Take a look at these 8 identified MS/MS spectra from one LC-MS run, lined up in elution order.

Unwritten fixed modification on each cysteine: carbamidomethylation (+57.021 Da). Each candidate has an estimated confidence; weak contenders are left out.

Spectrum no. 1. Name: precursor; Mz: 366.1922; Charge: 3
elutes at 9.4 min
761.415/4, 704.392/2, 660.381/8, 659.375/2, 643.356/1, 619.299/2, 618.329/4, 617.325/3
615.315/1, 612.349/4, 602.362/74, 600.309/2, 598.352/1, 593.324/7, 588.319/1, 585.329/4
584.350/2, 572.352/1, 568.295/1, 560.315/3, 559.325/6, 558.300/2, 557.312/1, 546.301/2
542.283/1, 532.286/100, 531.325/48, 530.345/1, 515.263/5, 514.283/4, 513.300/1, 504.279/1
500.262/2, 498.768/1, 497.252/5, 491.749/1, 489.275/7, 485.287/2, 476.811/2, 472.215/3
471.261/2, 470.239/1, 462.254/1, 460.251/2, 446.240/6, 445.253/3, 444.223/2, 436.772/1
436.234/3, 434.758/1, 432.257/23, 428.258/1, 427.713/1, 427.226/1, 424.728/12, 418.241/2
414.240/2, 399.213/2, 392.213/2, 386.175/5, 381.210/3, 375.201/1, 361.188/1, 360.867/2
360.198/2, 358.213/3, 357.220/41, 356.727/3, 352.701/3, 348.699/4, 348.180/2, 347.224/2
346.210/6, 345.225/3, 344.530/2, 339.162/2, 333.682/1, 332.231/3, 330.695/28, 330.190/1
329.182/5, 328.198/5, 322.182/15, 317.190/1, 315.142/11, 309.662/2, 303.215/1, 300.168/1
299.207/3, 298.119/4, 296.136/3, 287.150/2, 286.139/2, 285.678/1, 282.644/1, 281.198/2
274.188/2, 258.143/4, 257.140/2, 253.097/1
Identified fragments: 424.728 [y9²⁺]; 761.415 [y8]; 381.210 [y8²⁺]; 352.701 [y7²⁺]; 347.224 [y3]; 704.392 [y7]; 462.254 [y4]
Candidate: TFSGGGKDLSK [90%]
Formula: C47H77N13O17 | Backbone bonds with an ion: 5 of 10 | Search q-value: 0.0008

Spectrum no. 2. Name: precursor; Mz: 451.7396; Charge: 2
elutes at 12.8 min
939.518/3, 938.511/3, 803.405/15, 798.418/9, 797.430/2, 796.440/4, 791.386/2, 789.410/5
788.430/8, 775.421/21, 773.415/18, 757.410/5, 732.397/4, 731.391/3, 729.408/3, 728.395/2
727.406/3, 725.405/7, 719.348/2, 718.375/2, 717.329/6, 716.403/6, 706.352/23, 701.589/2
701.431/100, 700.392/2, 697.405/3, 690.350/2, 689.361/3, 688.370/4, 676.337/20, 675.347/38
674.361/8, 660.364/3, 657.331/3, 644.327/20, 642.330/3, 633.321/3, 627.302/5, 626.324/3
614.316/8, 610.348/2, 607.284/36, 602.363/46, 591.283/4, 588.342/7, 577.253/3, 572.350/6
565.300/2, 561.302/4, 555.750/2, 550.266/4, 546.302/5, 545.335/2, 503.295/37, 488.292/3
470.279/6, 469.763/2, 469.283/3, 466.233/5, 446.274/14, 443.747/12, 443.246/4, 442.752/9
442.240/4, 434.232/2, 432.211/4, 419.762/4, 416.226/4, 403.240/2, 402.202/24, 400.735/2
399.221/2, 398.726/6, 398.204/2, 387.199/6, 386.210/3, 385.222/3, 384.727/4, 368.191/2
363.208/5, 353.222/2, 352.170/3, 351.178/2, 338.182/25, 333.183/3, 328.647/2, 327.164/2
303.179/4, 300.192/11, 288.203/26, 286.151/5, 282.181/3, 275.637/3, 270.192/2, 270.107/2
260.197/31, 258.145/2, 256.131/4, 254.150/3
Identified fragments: 607.284 [y5]; 338.182 [y2]; 402.202 [y7²⁺]; 706.352 [y6]; 803.405 [y7]; 550.266 [y4]; 275.637 [y4²⁺]; 565.300 [b6]; 353.222 [b4]
Candidate: VPVGPDYR [95%]
Formula: C41H63N11O12 | Backbone bonds with an ion: 5 of 7 | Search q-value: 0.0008 | Taxon: Myxococcus xanthus
Further peaks fit a co-eluting peptide: TVVVTVQR, charge 2, m/z 451.28; its peaks: 300.192 [b3]; 303.179 [y2]; 503.295 [y4]; 602.363 [y5]; 701.431 [y6]

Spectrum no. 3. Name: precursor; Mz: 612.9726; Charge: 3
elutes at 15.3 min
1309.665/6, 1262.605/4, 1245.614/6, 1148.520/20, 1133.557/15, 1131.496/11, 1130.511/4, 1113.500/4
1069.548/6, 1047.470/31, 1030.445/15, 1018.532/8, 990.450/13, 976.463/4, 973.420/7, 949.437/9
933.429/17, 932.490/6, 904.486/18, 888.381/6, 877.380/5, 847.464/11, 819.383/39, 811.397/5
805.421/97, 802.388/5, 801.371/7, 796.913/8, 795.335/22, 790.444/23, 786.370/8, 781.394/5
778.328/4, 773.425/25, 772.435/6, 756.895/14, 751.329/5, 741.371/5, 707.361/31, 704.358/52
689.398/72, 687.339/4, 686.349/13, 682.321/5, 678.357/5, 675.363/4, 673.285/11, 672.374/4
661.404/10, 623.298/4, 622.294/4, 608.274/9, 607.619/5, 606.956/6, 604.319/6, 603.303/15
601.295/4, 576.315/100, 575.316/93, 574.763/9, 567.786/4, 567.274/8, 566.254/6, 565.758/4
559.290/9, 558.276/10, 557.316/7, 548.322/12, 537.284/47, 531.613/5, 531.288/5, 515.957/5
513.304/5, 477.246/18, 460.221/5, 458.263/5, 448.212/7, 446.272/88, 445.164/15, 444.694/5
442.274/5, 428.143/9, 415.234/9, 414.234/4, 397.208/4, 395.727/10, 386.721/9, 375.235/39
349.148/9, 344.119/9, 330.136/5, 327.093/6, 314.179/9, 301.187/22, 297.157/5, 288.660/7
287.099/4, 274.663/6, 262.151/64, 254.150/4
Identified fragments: 576.315 [b5]; 575.316 [y5]; 446.272 [y4]; 689.398 [b6]; 262.151 [y2]; 704.358 [y6]; 819.383 [y7]; 375.235 [y3]; 1047.470 [y10]; 773.425 [b7-NH3]; 790.444 [b7]; 1148.520 [y11]; 477.246 [b4]; 904.486 [b9]; 933.429 [y8]; 1030.445 [y10-NH3]; 1133.557 [b11]; 686.349 [y6-H2O]; 990.450 [y9]; 548.322 [a5]; 847.464 [b8]; 1131.496 [y11-NH3]; 558.276 [b11-H2O²⁺]; 395.727 [b7²⁺]; 661.404 [a6]; 349.148 [int. GQY]; 559.290 [b5-NH3]; 314.179 [b3]; 415.234 [b8-H2O²⁺]; 574.763 [y11²⁺]; 386.721 [b7-H2O²⁺]; 344.119 [int. GGND]; 1018.532 [b10]; 801.371 [y7-H2O]; 288.660 [b5²⁺]; 973.420 [y9-NH3]; 566.254 [y11-NH3²⁺]; 772.435 [b7-H2O]; 460.221 [b4-NH3]; 297.157 [b3-NH3]; 1262.605 [b12]; 287.099 [int. GND]; 622.294 [y12-H2O²⁺]; 1130.511 [y11-H2O]; 565.758 [y11-H2O²⁺]; 672.374 [b6-NH3]
Candidate: KGQYVITGGNDEEAISR [99%]
Formula: C77H125N23O29 | Backbone bonds with an ion: 13 of 16 | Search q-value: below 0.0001

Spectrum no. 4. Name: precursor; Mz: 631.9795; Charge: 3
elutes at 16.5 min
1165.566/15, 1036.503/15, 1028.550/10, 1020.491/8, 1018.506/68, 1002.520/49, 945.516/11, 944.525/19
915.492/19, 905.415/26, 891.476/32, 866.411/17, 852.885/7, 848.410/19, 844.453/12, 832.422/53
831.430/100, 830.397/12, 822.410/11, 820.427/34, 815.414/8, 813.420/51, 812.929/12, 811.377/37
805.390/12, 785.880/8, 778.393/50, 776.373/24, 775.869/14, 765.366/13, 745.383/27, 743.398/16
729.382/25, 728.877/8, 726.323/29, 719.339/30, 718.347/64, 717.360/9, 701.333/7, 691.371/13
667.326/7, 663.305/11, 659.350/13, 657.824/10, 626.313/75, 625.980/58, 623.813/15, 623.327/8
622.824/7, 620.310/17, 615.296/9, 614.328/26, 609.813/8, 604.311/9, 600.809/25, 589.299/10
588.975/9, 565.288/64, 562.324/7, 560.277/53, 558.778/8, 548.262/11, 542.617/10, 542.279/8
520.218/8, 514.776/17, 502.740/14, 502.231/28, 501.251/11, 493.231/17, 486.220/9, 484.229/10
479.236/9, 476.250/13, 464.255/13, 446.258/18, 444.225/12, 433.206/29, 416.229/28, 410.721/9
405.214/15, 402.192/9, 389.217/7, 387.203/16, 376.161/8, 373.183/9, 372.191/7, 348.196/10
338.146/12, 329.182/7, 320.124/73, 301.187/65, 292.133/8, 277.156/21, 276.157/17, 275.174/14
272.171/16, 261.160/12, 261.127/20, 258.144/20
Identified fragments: 626.313 [parent-NH3³⁺]; 565.288 [y11²⁺]; 625.980 [parent-H2O³⁺]; 778.393 [y8]; 891.476 [y9]; 502.231 [b9²⁺]; 848.410 [b8-H2O]; 866.411 [b8]; 514.776 [y10²⁺]; 493.231 [b9-H2O²⁺]; 743.398 [y14²⁺]; 691.371 [y7]; 765.366 [b7]; 830.397 [b16-NH3²⁺]; 338.146 [b3]; 1028.550 [y10]; 657.824 [b12-H2O²⁺]; 588.975 [y17³⁺]; 520.218 [b5-H2O]; 558.778 [b10²⁺]; 562.324 [y6]; 329.182 [int. NLT]
Candidate: EAHAENLTHLSEVSSAAK [90%]
Formula: C79H128N24O30 | Backbone bonds with an ion: 9 of 17 | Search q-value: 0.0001 | Taxon: Myxococcus xanthus
Further peaks fit a co-eluting peptide: GDFIINQSNQK, charge 2, m/z 632.32; its peaks: 275.174 [y2]; 320.124 [b3]; 389.217 [y3]; 476.250 [y4]; 604.311 [y5]; 718.347 [y6]; 944.525 [y8]

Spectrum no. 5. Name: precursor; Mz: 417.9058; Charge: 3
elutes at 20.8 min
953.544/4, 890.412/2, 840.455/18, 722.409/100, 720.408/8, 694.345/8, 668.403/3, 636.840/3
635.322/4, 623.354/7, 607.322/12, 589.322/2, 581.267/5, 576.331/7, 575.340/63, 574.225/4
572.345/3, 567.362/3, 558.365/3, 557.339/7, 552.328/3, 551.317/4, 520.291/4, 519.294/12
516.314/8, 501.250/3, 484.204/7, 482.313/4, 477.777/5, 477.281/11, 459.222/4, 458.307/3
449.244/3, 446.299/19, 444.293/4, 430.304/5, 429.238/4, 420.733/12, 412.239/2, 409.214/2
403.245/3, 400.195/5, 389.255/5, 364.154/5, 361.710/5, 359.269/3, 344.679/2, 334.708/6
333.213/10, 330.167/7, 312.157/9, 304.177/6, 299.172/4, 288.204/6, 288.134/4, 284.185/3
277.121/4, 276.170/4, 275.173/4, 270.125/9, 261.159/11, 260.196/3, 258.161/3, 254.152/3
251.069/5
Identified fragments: 840.455 [y8]; 420.733 [y8²⁺]; 477.281 [y9²⁺]; 334.708 [y6²⁺]; 430.304 [y4]; 953.544 [y9]; 299.172 [b3]; 668.403 [y6]; 260.196 [y2]; 284.185 [y5²⁺]; 567.362 [y5]; 412.239 [parent-NH3³⁺]
Candidate: GQILGDTHGLLK [99%]
Formula: C55H94N16O17 | Backbone bonds with an ion: 6 of 11 | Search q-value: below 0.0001

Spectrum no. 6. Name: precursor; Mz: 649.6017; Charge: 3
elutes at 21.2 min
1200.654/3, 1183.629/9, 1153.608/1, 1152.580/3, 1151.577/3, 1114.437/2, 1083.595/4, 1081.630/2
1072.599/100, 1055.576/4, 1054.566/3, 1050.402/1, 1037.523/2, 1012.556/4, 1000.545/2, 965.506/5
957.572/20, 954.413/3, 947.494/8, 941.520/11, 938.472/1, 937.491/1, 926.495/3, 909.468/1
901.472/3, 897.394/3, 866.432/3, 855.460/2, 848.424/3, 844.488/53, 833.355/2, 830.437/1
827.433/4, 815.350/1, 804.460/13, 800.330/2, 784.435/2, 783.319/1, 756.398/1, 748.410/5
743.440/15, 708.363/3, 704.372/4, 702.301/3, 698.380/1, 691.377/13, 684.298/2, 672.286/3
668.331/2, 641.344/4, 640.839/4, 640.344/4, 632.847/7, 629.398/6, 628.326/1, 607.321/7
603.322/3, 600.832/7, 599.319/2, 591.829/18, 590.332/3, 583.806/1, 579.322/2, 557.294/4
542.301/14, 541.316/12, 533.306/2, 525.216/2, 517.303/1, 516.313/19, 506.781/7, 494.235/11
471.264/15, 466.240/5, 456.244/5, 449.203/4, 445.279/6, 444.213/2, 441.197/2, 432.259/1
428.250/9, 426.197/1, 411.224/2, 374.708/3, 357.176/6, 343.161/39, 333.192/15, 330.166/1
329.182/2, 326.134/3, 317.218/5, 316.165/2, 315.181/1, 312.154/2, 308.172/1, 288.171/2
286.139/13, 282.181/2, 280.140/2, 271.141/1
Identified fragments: 449.203 [y7²⁺]; 672.286 [y5]; 897.394 [y7]; 702.301 [b6]; 954.413 [y8]; 833.355 [b7]; 1114.437 [y9]; 800.330 [y6]; 525.216 [y4]; 684.298 [b6-H2O]; 783.319 [y6-NH3]; 1050.402 [b9]; 308.172 [b3]
Candidate: VAHFCSMCGPQFCSMK [90%]
Formula: C81H123N23O23S5 | Backbone bonds with an ion: 8 of 15 | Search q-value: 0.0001 | Taxon: Myxococcus xanthus
Further peaks fit a co-eluting peptide: VQDITNIAQAVK, charge 2, m/z 650.37; its peaks: 317.218 [y3]; 343.161 [b3]; 445.279 [y4]; 456.244 [b4]; 516.313 [y5]; 557.294 [b5]; 629.398 [y6]; 743.440 [y7]; 844.488 [y8]; 855.460 [b8]; 957.572 [y9]; 1072.599 [y10]; 1200.654 [y11]

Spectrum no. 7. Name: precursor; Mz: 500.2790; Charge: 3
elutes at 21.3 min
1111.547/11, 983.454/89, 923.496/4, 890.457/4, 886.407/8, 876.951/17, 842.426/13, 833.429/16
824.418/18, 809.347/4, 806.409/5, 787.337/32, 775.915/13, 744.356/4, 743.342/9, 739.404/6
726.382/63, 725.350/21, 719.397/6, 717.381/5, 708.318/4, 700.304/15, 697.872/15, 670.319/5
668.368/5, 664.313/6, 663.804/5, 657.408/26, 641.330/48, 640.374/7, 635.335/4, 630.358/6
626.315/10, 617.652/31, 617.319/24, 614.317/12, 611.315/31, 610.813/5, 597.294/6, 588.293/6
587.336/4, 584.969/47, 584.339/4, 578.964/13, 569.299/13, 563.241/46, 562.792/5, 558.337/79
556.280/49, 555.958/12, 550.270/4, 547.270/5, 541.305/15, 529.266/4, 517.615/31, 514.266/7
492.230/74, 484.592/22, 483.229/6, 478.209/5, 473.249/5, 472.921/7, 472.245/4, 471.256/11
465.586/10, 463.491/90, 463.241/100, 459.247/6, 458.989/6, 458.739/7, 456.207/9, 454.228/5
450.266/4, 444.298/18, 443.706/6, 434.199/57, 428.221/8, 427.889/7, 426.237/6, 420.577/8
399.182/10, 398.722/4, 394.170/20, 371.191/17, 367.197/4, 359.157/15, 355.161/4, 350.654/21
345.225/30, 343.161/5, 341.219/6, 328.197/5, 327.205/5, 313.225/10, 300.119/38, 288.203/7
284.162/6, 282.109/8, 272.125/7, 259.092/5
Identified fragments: 558.337 [y5]; 345.225 [y3]; 657.408 [y6]; 725.350 [b6-H2O]; 824.418 [b7-H2O]; 444.298 [y4]; 541.305 [y5-NH3]; 569.299 [b10-NH3²⁺]; 842.426 [b7]; 471.256 [b8²⁺]; 743.342 [b6]; 640.374 [y6-NH3]; 597.294 [b5-H2O]; 259.092 [b2]; 328.197 [y3-NH3]; 923.496 [b8-H2O]
Candidate: EEIKDQVVNVIGR [98%]
Formula: C64H111N19O22 | Backbone bonds with an ion: 6 of 12 | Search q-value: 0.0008
Further peaks fit a co-eluting peptide: FPSDVGLGIKPVSHEGSDR, charge 4, m/z 500.01; its peaks: 434.199 [y4]; 563.241 [y5]; 700.304 [y6]; 787.337 [y7]; 886.407 [y8]; 983.454 [y9]; 1111.547 [y10]

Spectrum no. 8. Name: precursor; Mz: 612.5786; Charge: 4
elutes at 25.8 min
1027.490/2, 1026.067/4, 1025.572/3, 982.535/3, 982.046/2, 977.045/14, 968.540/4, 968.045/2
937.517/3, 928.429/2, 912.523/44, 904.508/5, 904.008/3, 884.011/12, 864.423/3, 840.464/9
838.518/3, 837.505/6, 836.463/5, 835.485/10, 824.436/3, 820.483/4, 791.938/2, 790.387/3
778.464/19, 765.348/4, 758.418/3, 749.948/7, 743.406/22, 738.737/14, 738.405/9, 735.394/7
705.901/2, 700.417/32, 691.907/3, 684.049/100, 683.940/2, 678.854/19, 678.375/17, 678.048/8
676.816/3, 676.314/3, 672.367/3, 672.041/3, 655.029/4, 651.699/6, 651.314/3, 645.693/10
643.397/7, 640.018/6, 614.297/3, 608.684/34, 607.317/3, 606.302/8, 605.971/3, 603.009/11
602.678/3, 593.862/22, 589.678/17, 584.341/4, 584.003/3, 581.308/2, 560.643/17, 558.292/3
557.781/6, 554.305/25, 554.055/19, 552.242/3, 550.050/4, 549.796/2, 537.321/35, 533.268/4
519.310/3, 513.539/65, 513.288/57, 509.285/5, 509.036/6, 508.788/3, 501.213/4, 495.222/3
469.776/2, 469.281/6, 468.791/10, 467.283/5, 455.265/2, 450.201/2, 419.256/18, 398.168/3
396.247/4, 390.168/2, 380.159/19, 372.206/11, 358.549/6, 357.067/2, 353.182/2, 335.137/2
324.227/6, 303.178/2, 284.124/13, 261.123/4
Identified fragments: 684.049 [y19³⁺]; 513.539 [y19⁴⁺ isotope]; 513.288 [y19⁴⁺]; 912.523 [y17²⁺]; 537.321 [y9²⁺]; 608.684 [y17³⁺]; 700.417 [y12²⁺]; 554.305 [y20⁴⁺ isotope]; 593.862 [y10²⁺]; 778.464 [y14²⁺]; 554.055 [y20⁴⁺]; 380.159 [b3-H2O]; 419.256 [y7²⁺]; 589.678 [y16³⁺]; 738.737 [y20³⁺ isotope]; 977.045 [y18²⁺]; 284.124 [int. PEG]; 884.011 [y16²⁺]; 468.791 [y8²⁺]; 835.485 [y15²⁺]; 738.405 [y20³⁺]; 643.397 [y11²⁺]; 749.948 [y13²⁺]; 837.505 [y7]; 358.549 [y9³⁺]; 651.699 [y18³⁺]; 467.283 [y12³⁺]; 904.508 [y17-NH3²⁺ isotope]; 968.540 [y18-H2O²⁺ isotope]; 1026.067 [y19²⁺ isotope]; 820.483 [y7-NH3]; 261.123 [int. YP]; 396.247 [y10³⁺]; 519.310 [y14³⁺]; 904.008 [y17-NH3²⁺]; 495.222 [b4]; 1025.572 [y19²⁺]; 398.168 [b3]; 691.907 [y12-NH3²⁺]; 552.242 [int. PEGPNG]; 390.168 [int. YPE]; 968.045 [y18-H2O²⁺]; 581.308 [int. PNGVNV]
Candidate: FSYPEGPNGVNVLHVPVNRPVR [99%]
Formula: C111H171N33O30 | Backbone bonds with an ion: 14 of 21 | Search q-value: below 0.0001 | Taxon: Myxococcus xanthus

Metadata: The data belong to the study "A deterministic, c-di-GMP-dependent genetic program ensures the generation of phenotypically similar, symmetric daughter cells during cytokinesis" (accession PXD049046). This one is from Myxococcus xanthus. Recorded for this sample: material: cells; treatment: biotin 100 µM and cephalexin 35 µg/ml; time: 4 h; medium: 1% CTT liquid medium; extract: streptavidin enrichment of biotinylated proteins, on-bead tryptic digest. Proteins were subjected to digestion with trypsin. The instrument was Orbitrap Exploris 480, and the fragmentation method was HCD.